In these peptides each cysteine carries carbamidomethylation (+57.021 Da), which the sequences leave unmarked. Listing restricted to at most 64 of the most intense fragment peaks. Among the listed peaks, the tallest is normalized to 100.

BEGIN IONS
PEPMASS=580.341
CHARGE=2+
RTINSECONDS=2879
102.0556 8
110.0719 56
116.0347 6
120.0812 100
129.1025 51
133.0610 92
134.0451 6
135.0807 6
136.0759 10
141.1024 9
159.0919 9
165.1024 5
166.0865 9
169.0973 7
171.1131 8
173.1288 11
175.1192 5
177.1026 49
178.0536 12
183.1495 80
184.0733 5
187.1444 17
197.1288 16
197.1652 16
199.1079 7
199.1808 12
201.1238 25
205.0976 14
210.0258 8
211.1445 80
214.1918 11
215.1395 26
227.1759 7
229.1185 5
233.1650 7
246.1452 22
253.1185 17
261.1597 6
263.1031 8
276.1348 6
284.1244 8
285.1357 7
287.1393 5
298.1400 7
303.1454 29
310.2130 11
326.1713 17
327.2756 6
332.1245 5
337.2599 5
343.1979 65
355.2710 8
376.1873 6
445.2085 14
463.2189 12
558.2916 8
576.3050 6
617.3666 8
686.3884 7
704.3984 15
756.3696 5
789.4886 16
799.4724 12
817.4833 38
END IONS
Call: KILFDSIPLN, confident
Formula: C55H90N12O15
Intensity explained: 38%
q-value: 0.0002
Residues whose order the peaks leave open: K1-L3, F4-D5
What each peak is: 116.03 (y1-17); 120.08 (Imm-F); 133.06 (y1); 214.19 (a2); 229.12 (y2-17); 246.15 (y2); 326.17 (y3-17); 327.28 (a3); 337.26 (b3-18); 343.20 (y3); 355.27 (b3); 376.19 (int. LFD); 463.22 (int. LFDS); 617.37 (b5); 686.39 (b6-18); 704.40 (b6); 789.49 (a7); 799.47 (b7-18); 817.48 (b7)

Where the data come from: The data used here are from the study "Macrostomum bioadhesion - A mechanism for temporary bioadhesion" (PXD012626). Taxon: Macrostomum lignano. Conditions of this sample: strain: DV1; material: tail tissue; extract: deglycosylated. Proteolysis: Lys-N. Fragmentation by HCD; spectra measured on Q Exactive.